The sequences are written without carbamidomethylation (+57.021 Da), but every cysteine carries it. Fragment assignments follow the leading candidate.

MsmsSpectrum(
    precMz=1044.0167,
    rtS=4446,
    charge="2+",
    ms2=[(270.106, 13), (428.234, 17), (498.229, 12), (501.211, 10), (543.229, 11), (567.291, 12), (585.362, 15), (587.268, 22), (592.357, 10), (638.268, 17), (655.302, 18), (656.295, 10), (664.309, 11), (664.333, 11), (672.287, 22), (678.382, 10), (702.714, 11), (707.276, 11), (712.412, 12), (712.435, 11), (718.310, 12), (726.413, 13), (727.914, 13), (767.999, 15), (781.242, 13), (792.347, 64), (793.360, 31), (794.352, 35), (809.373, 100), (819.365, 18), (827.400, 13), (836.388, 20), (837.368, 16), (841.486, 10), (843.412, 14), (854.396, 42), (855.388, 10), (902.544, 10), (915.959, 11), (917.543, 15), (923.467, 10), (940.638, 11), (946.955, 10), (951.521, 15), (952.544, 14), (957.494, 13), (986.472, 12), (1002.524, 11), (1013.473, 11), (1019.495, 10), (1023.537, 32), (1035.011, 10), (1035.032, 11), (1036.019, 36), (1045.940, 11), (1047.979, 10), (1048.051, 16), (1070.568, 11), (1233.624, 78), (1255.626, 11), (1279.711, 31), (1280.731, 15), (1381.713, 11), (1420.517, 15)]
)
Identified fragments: -
Match: none found
Observed mass: 2086.019 Da

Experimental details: Proteolysis was carried out with trypsin. Mass spectrometer used: timsTOF Pro.